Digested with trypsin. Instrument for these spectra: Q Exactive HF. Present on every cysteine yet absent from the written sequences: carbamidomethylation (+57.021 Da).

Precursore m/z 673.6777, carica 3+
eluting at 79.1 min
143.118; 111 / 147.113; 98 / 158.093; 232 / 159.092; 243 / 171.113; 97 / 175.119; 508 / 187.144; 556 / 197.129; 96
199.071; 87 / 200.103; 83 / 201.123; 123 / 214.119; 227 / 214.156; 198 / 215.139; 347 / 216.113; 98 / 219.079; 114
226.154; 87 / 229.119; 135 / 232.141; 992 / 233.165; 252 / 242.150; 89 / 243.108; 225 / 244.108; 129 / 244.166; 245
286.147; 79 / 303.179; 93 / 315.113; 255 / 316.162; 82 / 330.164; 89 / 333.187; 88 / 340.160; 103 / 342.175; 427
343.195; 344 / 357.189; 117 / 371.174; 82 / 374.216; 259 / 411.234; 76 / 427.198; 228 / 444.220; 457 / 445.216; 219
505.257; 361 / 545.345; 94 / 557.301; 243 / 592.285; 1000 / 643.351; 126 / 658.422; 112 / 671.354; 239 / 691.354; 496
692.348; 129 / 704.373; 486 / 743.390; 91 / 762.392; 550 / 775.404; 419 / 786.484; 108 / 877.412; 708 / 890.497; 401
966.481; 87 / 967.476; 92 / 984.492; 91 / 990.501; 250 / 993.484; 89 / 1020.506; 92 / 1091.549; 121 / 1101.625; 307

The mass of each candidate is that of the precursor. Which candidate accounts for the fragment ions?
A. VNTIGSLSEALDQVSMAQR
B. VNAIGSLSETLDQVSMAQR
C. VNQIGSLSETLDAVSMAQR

C, sequence VNQIGSLSETLDAVSMAQR.

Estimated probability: 0.99
Fragment assignments: 158.093 = y(1)-NH3, 175.119 = y(1), 214.119 = b(2), 286.147 = y(2)-NH3, 303.179 = y(2), 330.164 = int. LSE, 342.175 = b(3), 357.189 = y(3)-NH3, 374.216 = y(3), 505.257 = y(4), 592.285 = y(5), 691.354 = y(6), 762.392 = y(7), 877.412 = y(8), 990.501 = y(9), 1091.549 = y(10)